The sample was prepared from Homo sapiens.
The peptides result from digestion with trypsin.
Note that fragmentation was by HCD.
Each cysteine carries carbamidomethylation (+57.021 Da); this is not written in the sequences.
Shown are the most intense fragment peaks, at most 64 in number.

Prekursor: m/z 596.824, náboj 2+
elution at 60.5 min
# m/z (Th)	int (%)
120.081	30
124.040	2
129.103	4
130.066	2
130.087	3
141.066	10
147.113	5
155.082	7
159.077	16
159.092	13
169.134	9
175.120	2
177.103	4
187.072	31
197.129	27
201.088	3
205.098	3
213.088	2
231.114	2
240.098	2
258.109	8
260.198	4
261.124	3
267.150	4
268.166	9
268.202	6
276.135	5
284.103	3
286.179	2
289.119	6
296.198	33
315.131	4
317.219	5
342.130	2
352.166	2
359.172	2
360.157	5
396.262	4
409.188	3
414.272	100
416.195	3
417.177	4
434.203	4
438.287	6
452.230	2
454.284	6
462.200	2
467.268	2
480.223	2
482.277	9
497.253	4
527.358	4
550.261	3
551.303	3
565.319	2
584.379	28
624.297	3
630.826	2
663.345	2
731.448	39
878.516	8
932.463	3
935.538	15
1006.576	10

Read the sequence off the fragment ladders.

The precursor at m/z 596.824, charge 2+, has a neutral mass of 1191.633 Da.

y ladder, read from the C-terminal end, beginning with water plus a proton (19.018):
y1 147.113: +128.095 = K
y2 260.198: +113.085 = L/I
y3 317.219: +57.021 = G
y4 414.272: +97.053 = P
y5 527.358: +113.086 = L/I
y6 584.379: +57.021 = G
y7 731.448: +147.069 = F
y8 878.516: +147.068 = F
y9 935.538: +57.022 = G
y10 1006.576: +71.038 = A
Beyond the last y ion, up to the whole peptide (MH+): 186.06 = a mass that would fit W, or A + D, or E + G

The b-ion series, read from the N-terminus, with a start of 1.007 (one proton):
b? 187.072: +186.065 = a mass that would fit W, or A + D, or E + G
b? 258.109: +71.037 = A
b? 315.131: +57.022 = G
b? 462.200: +147.069 = F

Partial sequence: {186.065}AGFFGLPGLK. Read L as L or I.

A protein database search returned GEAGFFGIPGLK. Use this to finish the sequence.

The gap of 186.065 is GE, calculated 186.064.
The peptide's calculated mass is 1191.629 Da.

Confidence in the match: 0.99
What each peak is: 414.27: y4 | 731.45: y7 | 187.07: b2 | 120.08: immonium F | 584.38: y6 | 159.08: a2 | 935.54: y9 | 1006.58: y10 | 268.17: GIP internal | 878.52: y8 | 258.11: b3 | 155.08: PG internal | 276.14: AGF internal | 317.22: y3 | 147.11: y1 | 129.10: y1-H2O | 396.26: y4-H2O | 527.36: y5 | 260.20: y2 | 315.13: b4 | 434.20: a5 | 177.10: GF-CO internal | 409.19: GFFG internal | 205.10: GF internal | 130.09: y1-NH3 | 201.09: EA internal | 240.10: b3-H2O | 352.17: GFF internal | 462.20: b5